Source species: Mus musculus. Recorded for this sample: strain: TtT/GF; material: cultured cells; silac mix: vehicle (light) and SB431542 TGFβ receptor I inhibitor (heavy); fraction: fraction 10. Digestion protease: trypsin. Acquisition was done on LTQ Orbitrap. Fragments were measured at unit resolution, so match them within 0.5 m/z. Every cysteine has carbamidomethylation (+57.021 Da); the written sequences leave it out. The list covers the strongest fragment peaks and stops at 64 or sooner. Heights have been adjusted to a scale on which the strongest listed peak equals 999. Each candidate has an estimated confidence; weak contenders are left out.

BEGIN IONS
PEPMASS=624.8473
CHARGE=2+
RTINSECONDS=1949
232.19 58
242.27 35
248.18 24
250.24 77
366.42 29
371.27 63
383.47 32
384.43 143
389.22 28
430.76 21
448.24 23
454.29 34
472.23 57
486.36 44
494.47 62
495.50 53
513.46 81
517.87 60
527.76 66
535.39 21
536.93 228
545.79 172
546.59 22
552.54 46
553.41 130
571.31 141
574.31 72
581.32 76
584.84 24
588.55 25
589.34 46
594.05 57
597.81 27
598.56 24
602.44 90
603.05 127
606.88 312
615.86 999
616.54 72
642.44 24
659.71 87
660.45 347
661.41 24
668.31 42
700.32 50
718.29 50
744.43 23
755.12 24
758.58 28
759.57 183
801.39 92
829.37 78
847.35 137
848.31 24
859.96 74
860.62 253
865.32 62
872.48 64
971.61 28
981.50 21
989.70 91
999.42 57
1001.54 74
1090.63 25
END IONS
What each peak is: 250.24 y2+, 384.43 y3+, 513.46 y4+, 660.45 y5+, 759.57 y6+, 860.62 y7+, 989.70 y8+, 1090.63 y9+, 545.79 y9++, 389.22 b4+, 589.34 b6+, 366.42 y3-H2O+, 642.44 y5-H2O+, 536.93 y9-H2O++, 242.27 b3-H2O+, 371.27 b4-H2O+, 472.23 b5-H2O+, 571.31 b6-H2O+, 847.35 b8-H2O+, 981.50 b9-H2O+, 615.86 parent-H2O++, 661.41 y5+ isotope, 848.31 b8-H2O+ isotope
Suggested sequence: TGTETVFEK[Label:13C(6)]PK[Label:13C(6)] [secure, 99%]
Error: +0.0 ppm | Explained intensity: 57% | Backbone bonds with an ion: 8 of 10 | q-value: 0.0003